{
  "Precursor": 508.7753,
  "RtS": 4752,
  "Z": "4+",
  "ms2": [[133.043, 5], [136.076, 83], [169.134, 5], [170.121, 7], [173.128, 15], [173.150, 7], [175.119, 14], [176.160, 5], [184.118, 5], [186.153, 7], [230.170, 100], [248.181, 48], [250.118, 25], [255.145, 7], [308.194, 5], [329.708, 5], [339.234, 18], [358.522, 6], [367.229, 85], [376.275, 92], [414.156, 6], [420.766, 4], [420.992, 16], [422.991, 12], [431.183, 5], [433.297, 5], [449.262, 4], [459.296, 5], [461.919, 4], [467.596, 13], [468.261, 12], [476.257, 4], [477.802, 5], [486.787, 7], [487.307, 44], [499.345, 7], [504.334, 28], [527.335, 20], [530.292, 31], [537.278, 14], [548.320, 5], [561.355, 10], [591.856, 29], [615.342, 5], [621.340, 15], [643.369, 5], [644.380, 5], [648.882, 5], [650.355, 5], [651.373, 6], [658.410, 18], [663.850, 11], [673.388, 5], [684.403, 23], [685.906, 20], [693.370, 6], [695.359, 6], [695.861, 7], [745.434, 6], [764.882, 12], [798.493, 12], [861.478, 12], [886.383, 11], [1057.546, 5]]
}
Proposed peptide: [TMT6plex]-HYLC[Carbamidomethyl]NRPVGSDQK[TMT6plex] (almost certain, 99%)
Mass error: -0.2 ppm | Matched intensity: 54% | From protein: Bridge-like lipid transfer protein family member 3B (BLTP3B, A0JNW5) | Residues whose order the peaks leave open: N5-R6, P7-G9, S10-D11
Peak labels: 133.043 = imm. C(cam); 136.076 = imm. Y; 184.118 = b1 2+; 230.170 = intact tag; 339.234 = a1; 358.522 = b6 3+; 367.229 = b1; 376.275 = y1; 431.183 = int. C[Carbamidomethyl]NR; 487.307 = y2-NH3; 504.334 = y2; 530.292 = b2; 537.278 = b6 2+; 615.342 = y9 2+; 663.850 = b9 2+; 695.359 = y10 2+; 695.861 = y10 2+ 13C; 764.882 = b11 2+

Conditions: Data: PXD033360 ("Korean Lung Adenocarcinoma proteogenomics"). The sample was obtained from Homo sapiens. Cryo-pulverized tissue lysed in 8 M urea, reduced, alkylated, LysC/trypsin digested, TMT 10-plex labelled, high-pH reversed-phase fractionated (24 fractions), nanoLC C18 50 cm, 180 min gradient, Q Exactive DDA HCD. The peptides come from proteins digested with trypsin. The peptide ions were fragmented by HCD; the mass spectrometer was Q Exactive.